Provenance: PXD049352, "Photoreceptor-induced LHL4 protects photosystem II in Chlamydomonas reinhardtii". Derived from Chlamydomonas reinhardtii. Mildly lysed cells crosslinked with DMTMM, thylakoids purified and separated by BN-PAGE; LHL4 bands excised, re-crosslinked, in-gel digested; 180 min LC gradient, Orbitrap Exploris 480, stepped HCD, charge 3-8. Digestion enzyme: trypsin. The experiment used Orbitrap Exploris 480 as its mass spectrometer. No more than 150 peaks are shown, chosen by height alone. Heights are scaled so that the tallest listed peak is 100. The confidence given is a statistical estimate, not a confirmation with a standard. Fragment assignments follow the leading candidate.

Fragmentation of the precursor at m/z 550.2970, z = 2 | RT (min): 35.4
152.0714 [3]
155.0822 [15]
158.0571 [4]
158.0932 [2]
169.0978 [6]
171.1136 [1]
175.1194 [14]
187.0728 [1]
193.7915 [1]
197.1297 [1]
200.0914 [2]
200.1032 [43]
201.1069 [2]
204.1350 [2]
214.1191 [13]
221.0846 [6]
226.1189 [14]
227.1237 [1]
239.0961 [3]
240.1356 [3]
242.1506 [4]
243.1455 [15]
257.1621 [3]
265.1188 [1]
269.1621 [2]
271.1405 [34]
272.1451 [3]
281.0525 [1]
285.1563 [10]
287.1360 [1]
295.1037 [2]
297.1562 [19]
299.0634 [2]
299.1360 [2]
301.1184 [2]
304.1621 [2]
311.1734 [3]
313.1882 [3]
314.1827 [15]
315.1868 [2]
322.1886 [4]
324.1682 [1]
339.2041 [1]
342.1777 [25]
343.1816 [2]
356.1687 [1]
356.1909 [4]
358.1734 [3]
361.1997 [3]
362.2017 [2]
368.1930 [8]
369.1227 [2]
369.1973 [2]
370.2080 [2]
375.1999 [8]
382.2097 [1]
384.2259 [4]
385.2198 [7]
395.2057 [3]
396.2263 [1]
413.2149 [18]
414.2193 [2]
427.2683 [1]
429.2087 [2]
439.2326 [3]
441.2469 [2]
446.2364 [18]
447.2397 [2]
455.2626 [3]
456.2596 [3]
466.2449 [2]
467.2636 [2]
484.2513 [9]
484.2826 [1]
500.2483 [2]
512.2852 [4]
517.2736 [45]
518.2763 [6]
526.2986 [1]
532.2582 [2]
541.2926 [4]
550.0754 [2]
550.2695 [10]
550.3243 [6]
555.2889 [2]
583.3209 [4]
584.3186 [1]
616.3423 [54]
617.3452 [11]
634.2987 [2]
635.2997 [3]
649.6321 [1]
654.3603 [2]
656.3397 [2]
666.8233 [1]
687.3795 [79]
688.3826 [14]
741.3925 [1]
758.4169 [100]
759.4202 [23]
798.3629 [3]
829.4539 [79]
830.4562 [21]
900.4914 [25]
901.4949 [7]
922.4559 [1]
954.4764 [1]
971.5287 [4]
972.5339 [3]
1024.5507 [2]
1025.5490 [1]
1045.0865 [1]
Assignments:
y1-17: 158.09
int(AV): 171.11
y1: 175.12
b3: 200.10
b3 13C: 201.11
int(AAA): 214.12
int(AAV): 242.15
a4: 243.15
b4: 271.14
b4 13C: 272.15
int(AAAA): 285.16
y2-17: 287.14
y2: 304.16
int(AAAV): 313.19
a5: 314.18
a5 13C: 315.19
b5-18: 324.17
b5: 342.18
b5 13C: 343.18
y3-17: 358.17
y3: 375.20
a6: 385.22
b6-18: 395.21
b6: 413.21
b6 13C: 414.22
y4-17: 429.21
y4: 446.24
y4 13C: 447.24
a7: 456.26
b7-18: 466.24
b7: 484.25
y5-17: 500.25
y5: 517.27
y5 13C: 518.28
precursor-18^2+: 541.29
b8: 583.32
b8 13C: 584.32
y6: 616.34
y6 13C: 617.35
b9: 654.36
y7: 687.38
y7 13C: 688.38
y8-17: 741.39
y8: 758.42
y8 13C: 759.42
y9: 829.45
y9 13C: 830.46
y10: 900.49
y10 13C: 901.49
y11: 971.53
y11 13C: 972.53
y12-18: 1024.55
y12-18 13C: 1025.55
Leading candidate: GAAAAAAVAAAER
Reliability: 0.99
Other contenders: n/a
Modified residues: none | Theoretical neutral mass: 1098.5782 Da | Matched intensity: 80% | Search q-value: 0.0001 | Neutral mass: 1098.579 Da | Stretches of unproven order: G1-A2